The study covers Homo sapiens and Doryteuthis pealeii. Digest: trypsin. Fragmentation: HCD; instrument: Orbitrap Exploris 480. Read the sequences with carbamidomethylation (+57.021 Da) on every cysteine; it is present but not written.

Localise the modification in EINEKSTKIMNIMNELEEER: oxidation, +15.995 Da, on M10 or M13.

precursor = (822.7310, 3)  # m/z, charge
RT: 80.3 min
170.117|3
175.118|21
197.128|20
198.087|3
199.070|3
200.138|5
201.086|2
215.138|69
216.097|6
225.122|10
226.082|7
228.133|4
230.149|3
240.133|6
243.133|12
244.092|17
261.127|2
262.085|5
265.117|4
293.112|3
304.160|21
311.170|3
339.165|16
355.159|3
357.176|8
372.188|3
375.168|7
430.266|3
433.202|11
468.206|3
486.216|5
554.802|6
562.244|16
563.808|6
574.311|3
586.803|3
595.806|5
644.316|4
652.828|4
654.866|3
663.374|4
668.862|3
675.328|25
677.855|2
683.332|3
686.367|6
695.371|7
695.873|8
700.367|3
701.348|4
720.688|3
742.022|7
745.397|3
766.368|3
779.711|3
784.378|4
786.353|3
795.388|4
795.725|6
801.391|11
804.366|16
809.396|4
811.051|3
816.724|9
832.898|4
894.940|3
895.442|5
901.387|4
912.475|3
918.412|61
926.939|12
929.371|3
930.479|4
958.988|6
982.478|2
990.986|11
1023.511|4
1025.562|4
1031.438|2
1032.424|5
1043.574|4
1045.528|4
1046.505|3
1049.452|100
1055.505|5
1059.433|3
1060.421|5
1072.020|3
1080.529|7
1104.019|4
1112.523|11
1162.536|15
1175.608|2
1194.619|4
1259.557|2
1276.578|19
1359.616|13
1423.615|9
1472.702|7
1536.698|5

M10 accounts for y8 at 1049.452, y9 at 1162.536 and y10 at 1276.578, which M13 cannot do. It is on M10, making the peptide EINEKSTKIM(+15.99)NIMNELEEER.

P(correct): 99%
Peak annotations:
- 175.118: y1
- 200.138: internal-IN-CO
- 215.138: a2
- 216.097: internal-NE-CO
- 225.122: b2-H2O
- 226.082: internal-NE-H2O
- 228.133: internal-IN
- 230.149: internal-TK
- 243.133: b2
- 244.092: internal-NE
- 261.127: internal-IM(+15.99)
- 262.085: internal-M(+15.99)N
- 304.160: y2
- 339.165: b3-H2O
- 357.176: b3
- 372.188: internal-NEK
- 375.168: internal-IM(+15.99)N
- 430.266: internal-STKI
- 433.202: y3
- 468.206: b4-H2O
- 486.216: b4
- 562.244: y4
- 586.803: b10-H2O 2+
- 595.806: b10 2+
- 644.316: b11-NH3 2+
- 652.828: b11 2+
- 675.328: y5
- 683.332: b6-H2O
- 700.367: b12-H2O 2+
- 701.348: b6
- 742.022: y18 3+
- 766.368: b13-NH3 2+
- 779.711: y19 3+
- 784.378: b7-H2O
- 786.353: y6-H2O
- 801.391: parent-CH4SO 3+
- 804.366: y6
- 816.724: parent-H2O 3+
- 832.898: y13 2+
- 894.940: y15-CH4SO 2+
- 895.442: y15-CH4SO 2+ 13C
- 901.387: y7-NH3
- 912.475: b8-H2O
- 918.412: y7
- 926.939: y15 2+
- 930.479: b8
- 958.988: y16-CH4SO 2+
- 982.478: y16-NH3 2+
- 990.986: y16 2+
- 1023.511: y17-CH4SO 2+
- 1025.562: b9-H2O
- 1031.438: y8-H2O
- 1032.424: y8-NH3
- 1043.574: b9
- 1046.505: y17-H2O 2+
- 1049.452: y8
- 1055.505: y17 2+
- 1080.529: y18-CH4SO 2+
- 1104.019: y18-NH3 2+
- 1112.523: y18 2+
- 1162.536: y9
- 1259.557: y10-NH3
- 1276.578: y10
- 1359.616: y11-CH4SO
- 1423.615: y11
- 1472.702: y12-CH4SO
- 1536.698: y12